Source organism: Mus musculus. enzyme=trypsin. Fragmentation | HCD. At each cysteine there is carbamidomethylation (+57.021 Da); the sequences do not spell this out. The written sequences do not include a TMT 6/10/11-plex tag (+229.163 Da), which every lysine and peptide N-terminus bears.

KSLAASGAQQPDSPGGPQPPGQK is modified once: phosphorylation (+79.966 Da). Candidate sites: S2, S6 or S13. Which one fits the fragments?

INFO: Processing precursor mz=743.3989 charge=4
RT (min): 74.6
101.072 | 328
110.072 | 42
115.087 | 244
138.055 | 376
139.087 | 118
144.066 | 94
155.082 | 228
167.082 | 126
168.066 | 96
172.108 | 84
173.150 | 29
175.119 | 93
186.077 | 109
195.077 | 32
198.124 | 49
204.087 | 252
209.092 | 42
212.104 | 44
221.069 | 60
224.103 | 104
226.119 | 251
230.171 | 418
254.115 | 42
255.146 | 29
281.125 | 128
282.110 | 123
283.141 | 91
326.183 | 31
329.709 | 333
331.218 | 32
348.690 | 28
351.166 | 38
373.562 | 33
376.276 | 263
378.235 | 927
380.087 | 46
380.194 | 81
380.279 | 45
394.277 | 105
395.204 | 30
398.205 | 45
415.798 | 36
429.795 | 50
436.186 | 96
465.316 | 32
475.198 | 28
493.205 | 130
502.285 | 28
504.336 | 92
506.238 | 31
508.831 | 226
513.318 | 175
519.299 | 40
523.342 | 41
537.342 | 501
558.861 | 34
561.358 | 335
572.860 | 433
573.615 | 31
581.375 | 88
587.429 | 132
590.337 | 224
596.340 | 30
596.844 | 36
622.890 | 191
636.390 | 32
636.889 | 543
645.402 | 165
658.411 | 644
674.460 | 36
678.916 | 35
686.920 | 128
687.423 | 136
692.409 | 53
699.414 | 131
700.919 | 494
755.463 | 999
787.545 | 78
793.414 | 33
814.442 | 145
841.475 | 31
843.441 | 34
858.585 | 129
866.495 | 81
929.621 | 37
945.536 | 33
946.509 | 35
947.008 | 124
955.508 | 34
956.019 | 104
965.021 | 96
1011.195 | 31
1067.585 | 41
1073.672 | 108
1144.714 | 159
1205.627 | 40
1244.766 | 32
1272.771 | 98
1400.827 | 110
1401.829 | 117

ion(s): b7++ at 537.342, b9++ at 636.889 and b10++ at 700.919 | fits: S13 | does not fit: S6. S13, not S2, is consistent with b7++ at 537.342, b9++ at 636.889 and b10++ at 700.919. So it is S13: KSLAASGAQQPDS[Phospho]PGGPQPPGQK.

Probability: 99%
Interpreted peaks: y5 755.463, y5++ 378.235, y4 658.411, b9++ 636.889, b7++ 537.342, b10++ 700.919, b8++ 572.860, cleaved tag 230.171, y3 561.358, y4++ 329.709, imm Q 101.072, y1 376.276, QP internal 226.119, PG internal 155.082, b6++ 508.831, b8 1144.714, b1 587.429, b4 858.585, b10 13C 1401.829, b10 1400.827, b7 1073.672, b3++ 394.277, b9 1272.771, y2 504.336, GPQ internal 283.141, GPQP internal 380.194, y6-NH3 866.495, b3 787.545, b10-NH3++ 692.409, b4++ 429.795, QP-CO internal 198.124, PDS[Phospho] internal 380.087, PGG internal 212.104, y8++ 519.299, b5 929.621, b2 674.460, y10++ 13C 596.844, b5++ 465.316, b13-H3PO4++ 841.475, y10++ 596.340